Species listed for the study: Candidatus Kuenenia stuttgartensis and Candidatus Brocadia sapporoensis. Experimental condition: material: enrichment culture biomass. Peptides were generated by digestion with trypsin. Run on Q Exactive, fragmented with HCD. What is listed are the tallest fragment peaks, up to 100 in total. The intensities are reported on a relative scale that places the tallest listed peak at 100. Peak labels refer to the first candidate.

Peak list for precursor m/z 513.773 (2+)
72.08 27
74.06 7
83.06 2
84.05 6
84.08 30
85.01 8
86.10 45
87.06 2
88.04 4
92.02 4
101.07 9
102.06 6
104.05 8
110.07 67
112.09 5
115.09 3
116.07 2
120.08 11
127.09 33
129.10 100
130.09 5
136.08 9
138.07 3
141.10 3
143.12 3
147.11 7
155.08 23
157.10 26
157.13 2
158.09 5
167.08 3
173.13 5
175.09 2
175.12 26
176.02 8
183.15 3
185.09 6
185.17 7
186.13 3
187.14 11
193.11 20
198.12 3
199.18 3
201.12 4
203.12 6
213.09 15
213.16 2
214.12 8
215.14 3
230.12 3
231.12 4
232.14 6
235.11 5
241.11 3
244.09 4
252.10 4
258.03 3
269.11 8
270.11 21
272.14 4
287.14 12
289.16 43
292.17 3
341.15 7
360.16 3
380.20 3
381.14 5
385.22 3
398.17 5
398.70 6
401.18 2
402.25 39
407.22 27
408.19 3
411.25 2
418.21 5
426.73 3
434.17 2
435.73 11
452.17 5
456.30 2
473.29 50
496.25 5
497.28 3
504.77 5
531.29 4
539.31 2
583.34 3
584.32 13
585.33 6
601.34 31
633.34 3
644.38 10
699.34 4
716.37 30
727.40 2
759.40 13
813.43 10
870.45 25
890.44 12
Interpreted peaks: 129.10 a2, 473.29 y5, 86.10 immonium L/I, 289.16 y3, 402.25 y4, 127.09 GP-CO internal, 601.34 y6, 716.37 y7, 72.08 immonium V, 407.22 y8(2+), 157.10 b2, 175.12 y1, 870.45 y9, 155.08 GP internal, 270.11 GPD internal, 213.09 PD internal, 584.32 y6-NH3, 435.73 y9(2+), 813.43 y8, 101.07 immonium Q, 214.12 b3, 341.15 PDQ internal, 84.05 immonium Q-NH3, 232.14 y2, 398.70 y8-NH3(2+), 185.09 PD-CO internal, 158.09 y1-NH3, 504.77 prec-H2O(2+), 398.17 GPDQ internal, 112.09 immonium R-NH3, 244.09 DQ internal, 272.14 y3-NH3, 699.34 y7-NH3, 88.04 immonium D, 408.19 b5-H2O, 385.22 y4-NH3, 186.13 a3, 426.73 y9-H2O(2+)
Peptide candidates:
  GVGPDQALGGR | almost certain
Chemical formula: C42H71N15O15
Calculated mass: 1025.5254 Da
Matched intensity: 64%
Cleavages seen: 9 of 10
Source protein: Nitrite oxidoreductase subunit A (narG, Q1PZD8)
Residues: 255-265
Species: Kuenenia stuttgartiensis
Precursor neutral mass: 1025.531 Da
Order not fixed by the main ion series: G1-V2